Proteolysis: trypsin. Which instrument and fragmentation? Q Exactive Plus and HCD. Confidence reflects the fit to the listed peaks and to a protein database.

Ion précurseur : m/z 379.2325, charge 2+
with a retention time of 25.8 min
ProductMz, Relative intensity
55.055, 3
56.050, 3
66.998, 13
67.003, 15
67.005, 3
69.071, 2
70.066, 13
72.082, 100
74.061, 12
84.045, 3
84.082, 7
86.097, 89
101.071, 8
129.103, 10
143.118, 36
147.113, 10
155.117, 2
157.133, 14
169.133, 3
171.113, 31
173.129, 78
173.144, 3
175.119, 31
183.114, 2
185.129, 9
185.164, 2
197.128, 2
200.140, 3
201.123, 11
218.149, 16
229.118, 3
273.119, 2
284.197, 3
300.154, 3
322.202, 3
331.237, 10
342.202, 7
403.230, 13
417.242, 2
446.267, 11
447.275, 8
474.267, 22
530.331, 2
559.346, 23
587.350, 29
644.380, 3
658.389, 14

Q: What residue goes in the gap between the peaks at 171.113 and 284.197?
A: The gap comes to 113.084. The residue that fits is leucine or isoleucine (L/I), residue mass 113.084.

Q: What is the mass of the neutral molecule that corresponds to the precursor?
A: Subtract 1.00728 from the m/z and multiply the result by 2: 756.450 Da.

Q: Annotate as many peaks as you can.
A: 175.119 -> y1 | 403.230 -> y3 | 474.267 -> y4 | 587.350 -> y5 | 658.389 -> y6 | 171.113 -> b2 | 284.197 -> b3 | 273.119 -> y2-NH3 | 143.118 -> a2 | 157.133 -> internal AL-CO | 185.129 -> internal AL | 201.123 -> internal LD-CO | 229.118 -> internal LD | 300.154 -> internal ALD | 72.082 -> immonium V | 86.097 -> immonium L/I

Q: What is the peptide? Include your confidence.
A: VALALDR - 0.99

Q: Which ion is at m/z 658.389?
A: The peak at m/z 658.389 belongs to y6, i.e. the last 6 residues (ALALDR), charge 1+.

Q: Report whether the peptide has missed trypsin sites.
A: Missed sites: 0.

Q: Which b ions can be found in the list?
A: b2 and b3.

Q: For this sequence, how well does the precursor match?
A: +1.4 ppm, based on a calculated m/z of 379.2320.